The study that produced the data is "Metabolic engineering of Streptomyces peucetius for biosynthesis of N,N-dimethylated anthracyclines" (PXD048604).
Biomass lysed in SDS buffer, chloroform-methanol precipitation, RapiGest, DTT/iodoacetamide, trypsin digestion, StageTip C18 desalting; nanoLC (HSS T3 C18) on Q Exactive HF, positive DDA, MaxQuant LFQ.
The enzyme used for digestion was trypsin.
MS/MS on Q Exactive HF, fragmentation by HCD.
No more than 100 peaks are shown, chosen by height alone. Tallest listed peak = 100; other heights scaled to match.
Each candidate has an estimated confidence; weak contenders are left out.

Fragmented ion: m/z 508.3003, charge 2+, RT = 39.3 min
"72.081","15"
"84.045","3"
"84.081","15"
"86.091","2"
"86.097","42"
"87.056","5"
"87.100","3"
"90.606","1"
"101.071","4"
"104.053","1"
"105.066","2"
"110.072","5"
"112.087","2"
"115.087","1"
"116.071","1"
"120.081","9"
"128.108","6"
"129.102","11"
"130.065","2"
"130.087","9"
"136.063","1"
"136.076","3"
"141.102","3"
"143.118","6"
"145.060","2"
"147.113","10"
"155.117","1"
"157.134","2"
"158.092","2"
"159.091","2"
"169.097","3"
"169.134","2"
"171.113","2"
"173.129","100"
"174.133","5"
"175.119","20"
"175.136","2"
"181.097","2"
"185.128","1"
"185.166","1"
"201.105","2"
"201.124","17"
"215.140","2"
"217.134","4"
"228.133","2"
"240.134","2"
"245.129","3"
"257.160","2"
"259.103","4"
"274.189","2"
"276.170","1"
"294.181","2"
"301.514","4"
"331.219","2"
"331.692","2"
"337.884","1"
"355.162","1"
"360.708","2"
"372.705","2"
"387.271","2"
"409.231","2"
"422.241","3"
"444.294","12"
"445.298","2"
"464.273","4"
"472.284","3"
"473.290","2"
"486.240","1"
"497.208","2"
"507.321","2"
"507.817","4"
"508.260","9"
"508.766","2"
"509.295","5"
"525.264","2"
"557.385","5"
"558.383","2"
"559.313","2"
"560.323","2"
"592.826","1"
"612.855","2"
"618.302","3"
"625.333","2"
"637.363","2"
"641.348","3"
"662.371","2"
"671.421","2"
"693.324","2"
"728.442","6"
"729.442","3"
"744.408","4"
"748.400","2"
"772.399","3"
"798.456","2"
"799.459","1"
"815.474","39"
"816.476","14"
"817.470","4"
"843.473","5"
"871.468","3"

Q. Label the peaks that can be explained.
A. y1 +R = 175.12 | y2 +V = 274.19 | y3 +L = 387.27 | y4 +G = 444.29 | y6 +NL = 671.42 | y7 +G = 728.44 | y8 +S = 815.47 | b2 +SI = 201.12 | y1-NH3 = 158.09 | y2-NH3 = 257.16 | a2 = 173.13 | internal LG-CO = 143.12 | internal SG = 145.06 | internal LG = 171.11 | internal NL = 228.13 | internal SGN = 259.10 | V immonium = 72.08 | L/I immonium = 86.10 | N immonium = 87.06 | R-NH3 immonium = 112.09 | L/I immonium isotope = 87.10 | a2 isotope = 174.13 | a2 2nd isotope = 175.14 | y4 isotope = 445.30 | y7 isotope = 729.44 | y8 isotope = 816.48

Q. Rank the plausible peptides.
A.
  SISGNLGLVR, probability 99%